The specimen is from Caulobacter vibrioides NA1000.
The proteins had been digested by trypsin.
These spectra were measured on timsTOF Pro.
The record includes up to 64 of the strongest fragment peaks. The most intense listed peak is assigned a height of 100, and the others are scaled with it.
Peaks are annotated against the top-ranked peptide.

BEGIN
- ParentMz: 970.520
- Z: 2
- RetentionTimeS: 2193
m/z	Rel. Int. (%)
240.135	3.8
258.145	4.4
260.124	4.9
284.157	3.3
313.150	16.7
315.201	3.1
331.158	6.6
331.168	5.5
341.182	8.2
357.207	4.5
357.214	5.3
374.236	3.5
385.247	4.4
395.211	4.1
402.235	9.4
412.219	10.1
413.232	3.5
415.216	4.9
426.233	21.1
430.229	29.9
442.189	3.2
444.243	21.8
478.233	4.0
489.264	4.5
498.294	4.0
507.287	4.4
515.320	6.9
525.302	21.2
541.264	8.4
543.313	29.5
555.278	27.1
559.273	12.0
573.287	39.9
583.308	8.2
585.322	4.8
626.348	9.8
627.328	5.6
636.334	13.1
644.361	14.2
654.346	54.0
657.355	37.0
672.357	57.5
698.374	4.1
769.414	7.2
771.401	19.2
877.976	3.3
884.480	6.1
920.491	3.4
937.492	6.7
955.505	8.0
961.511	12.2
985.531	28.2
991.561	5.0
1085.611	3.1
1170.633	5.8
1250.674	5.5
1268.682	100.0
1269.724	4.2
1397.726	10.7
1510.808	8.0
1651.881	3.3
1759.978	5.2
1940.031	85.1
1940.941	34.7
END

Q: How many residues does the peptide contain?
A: 19 residues long.

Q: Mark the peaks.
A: 240.14 -> b3-18 | 258.15 -> b3 | 260.12 -> internal-SAT | 341.18 -> b4-18 | 357.21 -> y3-17 | 374.24 -> y3 | 402.24 -> a5 | 412.22 -> b5-18 | 415.22 -> internal-TALE | 426.23 -> internal-TINP | 430.23 -> b5 | 489.26 -> y4 | 498.29 -> internal-PSVTI | 515.32 -> a6 | 525.30 -> b6-18 | 543.31 -> b6 | 644.36 -> a7 | 654.35 -> b7-18 | 657.36 -> y6 | 672.36 -> b7 | 769.41 -> b8 | 771.40 -> y7 | 884.48 -> y8 | 937.49 -> b10-18 | 955.51 -> b10 | 961.51 -> parent-18(2+) | 985.53 -> y9 | 1250.67 -> y12-18 | 1268.68 -> y12 | 1397.73 -> y13 | 1510.81 -> y14 | 1940.03 -> parent

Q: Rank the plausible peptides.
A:
1) VSATALEPSVTINPADVQK (99%)